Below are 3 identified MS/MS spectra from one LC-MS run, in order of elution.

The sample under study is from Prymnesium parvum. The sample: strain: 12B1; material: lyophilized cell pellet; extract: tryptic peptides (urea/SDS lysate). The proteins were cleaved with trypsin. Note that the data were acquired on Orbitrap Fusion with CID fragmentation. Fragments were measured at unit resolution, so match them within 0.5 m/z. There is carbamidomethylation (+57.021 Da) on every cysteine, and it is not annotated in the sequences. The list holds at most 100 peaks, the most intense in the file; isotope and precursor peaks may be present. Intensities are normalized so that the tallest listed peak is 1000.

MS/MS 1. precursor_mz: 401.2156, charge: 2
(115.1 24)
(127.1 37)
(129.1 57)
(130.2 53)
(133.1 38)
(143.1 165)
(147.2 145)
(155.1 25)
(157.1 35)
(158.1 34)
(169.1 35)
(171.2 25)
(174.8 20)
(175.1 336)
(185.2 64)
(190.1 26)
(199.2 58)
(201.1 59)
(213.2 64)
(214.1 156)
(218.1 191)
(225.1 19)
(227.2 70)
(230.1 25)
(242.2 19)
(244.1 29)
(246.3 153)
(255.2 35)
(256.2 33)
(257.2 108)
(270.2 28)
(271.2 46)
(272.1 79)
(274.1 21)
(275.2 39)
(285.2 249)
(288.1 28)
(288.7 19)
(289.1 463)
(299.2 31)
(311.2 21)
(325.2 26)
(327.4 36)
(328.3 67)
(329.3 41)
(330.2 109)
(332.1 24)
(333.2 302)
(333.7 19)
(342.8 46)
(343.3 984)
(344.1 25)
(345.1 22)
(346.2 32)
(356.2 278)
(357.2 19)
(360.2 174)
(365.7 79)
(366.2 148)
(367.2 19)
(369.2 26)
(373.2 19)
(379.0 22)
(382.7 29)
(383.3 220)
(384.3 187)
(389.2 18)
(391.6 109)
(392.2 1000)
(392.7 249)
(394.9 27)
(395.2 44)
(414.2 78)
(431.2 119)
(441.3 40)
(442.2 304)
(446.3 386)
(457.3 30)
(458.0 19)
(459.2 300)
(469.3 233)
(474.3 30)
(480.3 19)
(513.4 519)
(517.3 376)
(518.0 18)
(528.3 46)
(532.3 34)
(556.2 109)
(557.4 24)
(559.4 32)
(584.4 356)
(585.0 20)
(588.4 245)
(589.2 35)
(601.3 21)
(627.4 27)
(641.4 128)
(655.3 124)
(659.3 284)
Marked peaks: 147.2 = y1, 246.3 = y2, 343.3 = y3, 442.2 = y4, 513.4 = y5, 257.2 = y5++, 584.4 = y6, 641.4 = y7, 218.1 = b2, 289.1 = b3, 360.2 = b4, 459.2 = b5, 556.2 = b6, 655.3 = b7, 129.1 = y1-H2O, 271.2 = b3-H2O, 441.3 = b5-H2O, 133.1 = a1, 190.1 = a2, 392.2 = parent-H2O++, 557.4 = b6 13C
Peptide: CGAAVPVK
How sure: very high
Precursor error: -6.0 ppm
Explained intensity: 46%
Order not fixed by the main ion series: none

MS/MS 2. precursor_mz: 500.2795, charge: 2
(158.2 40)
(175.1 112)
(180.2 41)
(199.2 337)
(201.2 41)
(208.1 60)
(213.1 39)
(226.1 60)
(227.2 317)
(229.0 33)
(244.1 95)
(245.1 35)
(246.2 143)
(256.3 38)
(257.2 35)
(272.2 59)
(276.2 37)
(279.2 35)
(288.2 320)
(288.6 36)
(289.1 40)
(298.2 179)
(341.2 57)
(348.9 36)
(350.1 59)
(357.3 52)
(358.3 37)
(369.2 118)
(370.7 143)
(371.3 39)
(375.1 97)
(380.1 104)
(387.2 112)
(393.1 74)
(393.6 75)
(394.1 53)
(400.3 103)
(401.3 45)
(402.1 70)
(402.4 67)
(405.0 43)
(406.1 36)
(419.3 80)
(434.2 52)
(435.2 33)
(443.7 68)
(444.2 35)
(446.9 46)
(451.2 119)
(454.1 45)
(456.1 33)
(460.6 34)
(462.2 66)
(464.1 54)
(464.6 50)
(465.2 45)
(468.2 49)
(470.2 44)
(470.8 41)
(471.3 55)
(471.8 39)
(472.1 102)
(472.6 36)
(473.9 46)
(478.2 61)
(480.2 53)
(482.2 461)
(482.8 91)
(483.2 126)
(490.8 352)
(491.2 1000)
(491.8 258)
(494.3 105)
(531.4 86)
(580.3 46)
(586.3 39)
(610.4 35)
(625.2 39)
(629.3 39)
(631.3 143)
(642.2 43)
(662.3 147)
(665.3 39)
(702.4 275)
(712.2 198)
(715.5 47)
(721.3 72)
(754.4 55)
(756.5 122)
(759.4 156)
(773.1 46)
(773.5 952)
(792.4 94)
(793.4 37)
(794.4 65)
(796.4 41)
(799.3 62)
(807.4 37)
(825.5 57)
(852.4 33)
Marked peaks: 175.1 = y1, 246.2 = y2, 375.1 = y3, 631.3 = y5, 702.4 = y6, 773.5 = y7, 387.2 = y7++, 227.2 = b2, 298.2 = b3, 369.2 = b4, 754.4 = b7, 825.5 = b8, 807.4 = b8-H2O, 199.2 = a2, 491.2 = parent-H2O++
Peptide: LLAAQQEAR
How sure: very high
Precursor error: -6.4 ppm
Explained intensity: 38%
Order not fixed by the main ion series: none

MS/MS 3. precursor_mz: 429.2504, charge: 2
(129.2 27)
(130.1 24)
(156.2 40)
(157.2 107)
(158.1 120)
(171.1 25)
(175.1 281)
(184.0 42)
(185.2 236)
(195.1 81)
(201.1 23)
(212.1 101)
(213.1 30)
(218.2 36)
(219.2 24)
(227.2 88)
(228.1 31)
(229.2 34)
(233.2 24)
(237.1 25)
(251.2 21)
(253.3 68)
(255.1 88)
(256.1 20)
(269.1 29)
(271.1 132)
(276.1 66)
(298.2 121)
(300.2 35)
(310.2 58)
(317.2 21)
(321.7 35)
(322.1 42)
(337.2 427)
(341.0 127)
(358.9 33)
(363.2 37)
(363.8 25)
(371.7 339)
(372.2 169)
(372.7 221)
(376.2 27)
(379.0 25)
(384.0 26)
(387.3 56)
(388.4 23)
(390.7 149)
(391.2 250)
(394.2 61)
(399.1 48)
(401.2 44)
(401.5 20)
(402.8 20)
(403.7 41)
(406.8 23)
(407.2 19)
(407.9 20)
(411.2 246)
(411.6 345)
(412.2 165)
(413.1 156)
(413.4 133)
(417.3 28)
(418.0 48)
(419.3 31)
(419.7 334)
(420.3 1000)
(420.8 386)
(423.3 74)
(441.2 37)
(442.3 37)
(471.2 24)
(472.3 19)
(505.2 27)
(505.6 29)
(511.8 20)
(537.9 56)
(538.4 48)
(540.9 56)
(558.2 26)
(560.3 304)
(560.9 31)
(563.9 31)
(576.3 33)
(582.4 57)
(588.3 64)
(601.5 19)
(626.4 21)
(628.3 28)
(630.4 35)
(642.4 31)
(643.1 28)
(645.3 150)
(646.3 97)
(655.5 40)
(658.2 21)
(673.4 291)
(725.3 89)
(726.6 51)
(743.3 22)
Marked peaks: 175.1 = y1, 276.1 = y2, 560.3 = y4, 673.4 = y5, 337.2 = y5++, 185.2 = b2, 298.2 = b3, 582.4 = b5, 158.1 = y1-NH3, 157.2 = a2 or y1-H2O, 420.3 = parent-H2O++
Peptide: LALFHTR
How sure: very high
Precursor error: -6.6 ppm
Explained intensity: 33%
Order not fixed by the main ion series: L1-A2, F4-H5